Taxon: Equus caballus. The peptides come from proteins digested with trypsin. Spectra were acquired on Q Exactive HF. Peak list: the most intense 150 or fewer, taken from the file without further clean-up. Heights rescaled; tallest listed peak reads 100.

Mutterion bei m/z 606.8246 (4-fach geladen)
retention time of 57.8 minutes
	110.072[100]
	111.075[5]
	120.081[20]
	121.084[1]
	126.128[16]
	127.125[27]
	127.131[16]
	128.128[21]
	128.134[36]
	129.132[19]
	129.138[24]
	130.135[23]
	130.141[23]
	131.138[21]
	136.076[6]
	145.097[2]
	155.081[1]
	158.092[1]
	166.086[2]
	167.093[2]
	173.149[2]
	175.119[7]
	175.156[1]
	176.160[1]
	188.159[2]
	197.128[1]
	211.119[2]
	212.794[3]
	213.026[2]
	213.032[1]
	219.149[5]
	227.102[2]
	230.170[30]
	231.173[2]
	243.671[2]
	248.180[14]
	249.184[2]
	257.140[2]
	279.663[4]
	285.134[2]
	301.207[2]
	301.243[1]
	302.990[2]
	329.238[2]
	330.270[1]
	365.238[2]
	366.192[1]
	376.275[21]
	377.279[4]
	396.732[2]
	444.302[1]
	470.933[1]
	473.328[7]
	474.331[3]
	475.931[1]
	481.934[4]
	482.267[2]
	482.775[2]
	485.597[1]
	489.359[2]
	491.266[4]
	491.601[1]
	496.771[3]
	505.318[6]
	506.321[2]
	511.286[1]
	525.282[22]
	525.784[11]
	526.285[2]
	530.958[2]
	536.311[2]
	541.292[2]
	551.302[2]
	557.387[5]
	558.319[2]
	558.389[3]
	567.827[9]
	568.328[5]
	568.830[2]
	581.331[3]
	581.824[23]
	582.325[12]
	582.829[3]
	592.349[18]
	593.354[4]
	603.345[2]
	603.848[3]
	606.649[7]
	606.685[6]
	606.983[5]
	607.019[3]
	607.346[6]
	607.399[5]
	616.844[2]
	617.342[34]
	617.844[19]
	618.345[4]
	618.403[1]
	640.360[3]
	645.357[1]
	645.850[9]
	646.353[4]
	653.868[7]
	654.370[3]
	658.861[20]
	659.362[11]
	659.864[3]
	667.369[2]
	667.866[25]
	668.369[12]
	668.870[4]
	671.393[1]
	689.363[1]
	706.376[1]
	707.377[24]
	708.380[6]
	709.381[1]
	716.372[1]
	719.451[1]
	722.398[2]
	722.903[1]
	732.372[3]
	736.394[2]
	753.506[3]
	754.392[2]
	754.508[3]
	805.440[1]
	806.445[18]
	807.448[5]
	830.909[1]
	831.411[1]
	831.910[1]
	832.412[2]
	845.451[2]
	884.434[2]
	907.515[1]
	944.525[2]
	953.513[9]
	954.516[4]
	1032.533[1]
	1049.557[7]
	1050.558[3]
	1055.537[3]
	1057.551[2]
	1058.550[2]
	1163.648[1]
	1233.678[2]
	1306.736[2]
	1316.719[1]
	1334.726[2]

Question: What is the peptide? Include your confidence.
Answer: {"[+229.1629]-GRDVYTAGIATHFVDSEK[+229.1629]": "firm, 99%"}

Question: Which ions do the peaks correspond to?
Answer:
| m/z | ion |
|---|---|
| 376.275 | y(1) |
| 505.318 | y(2) |
| 592.349 | y(3) |
| 707.377 | y(4) |
| 806.445 | y(5) |
| 953.513 | y(6) |
| 558.319 | b(3) |
| 279.663 | b(3)(2+) |
| 496.771 | b(7)(2+) |
| 1049.557 | b(8) |
| 525.282 | b(8)(2+) |
| 581.824 | b(9)(2+) |
| 1233.678 | b(10) |
| 617.342 | b(10)(2+) |
| 1334.726 | b(11) |
| 667.866 | b(11)(2+) |
| 736.394 | b(12)(2+) |
| 491.266 | b(12)(3+) |
| 689.363 | y(4)-H2O |
| 541.292 | b(3)-NH3 |
| 640.360 | b(4)-NH3 |
| 1032.533 | b(8)-NH3 |
| 1316.719 | b(11)-H2O |
| 658.861 | b(11)-H2O(2+) |
| 1306.736 | a(11) |
| 257.140 | internal HF-CO |
| 285.134 | internal HF |
| 110.072 | imm(H) |
| 120.081 | imm(F) |
| 136.076 | imm(Y) |
| 230.170 | whole tag |
| 126.128 | reporter |
| 127.125 | reporter |
| 127.131 | reporter |
| 128.128 | reporter |
| 128.134 | reporter |
| 129.132 | reporter |
| 129.138 | reporter |
| 130.135 | reporter |
| 130.141 | reporter |
| 131.138 | reporter |
| 111.075 | imm(H) iso1 |
| 121.084 | imm(F) iso1 |
| 231.173 | whole tag iso1 |
| 377.279 | y(1) iso1 |
| 491.601 | b(12)(3+) iso1 |
| 506.321 | y(2) iso1 |
| 525.784 | b(8)(2+) iso1 |
| 526.285 | b(8)(2+) iso2 |
| 582.325 | b(9)(2+) iso1 |
| 582.829 | b(9)(2+) iso2 |
| 593.354 | y(3) iso1 |
| 617.844 | b(10)(2+) iso1 |
| 618.345 | b(10)(2+) iso2 |
| 659.362 | b(11)-H2O(2+) iso1 |
| 659.864 | b(11)-H2O(2+) iso2 |
| 668.369 | b(11)(2+) iso1 |
| 668.870 | b(11)(2+) iso2 |
| 708.380 | y(4) iso1 |
| 709.381 | y(4) iso2 |
| 807.448 | y(5) iso1 |
| 954.516 | y(6) iso1 |
| 1050.558 | b(8) iso1 |

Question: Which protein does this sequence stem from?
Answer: 3-hydroxyisobutyryl-CoA hydrolase (HIBCH, F7CEN7), residues 216 to 233.

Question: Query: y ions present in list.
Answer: y1, y2, y3, y4, y5 and y6.

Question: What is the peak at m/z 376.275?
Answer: The ion y(1) accounts for m/z 376.275: the last residue (K), charge 1+.

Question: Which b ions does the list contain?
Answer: b3, b7, b8, b9, b10, b11 and b12.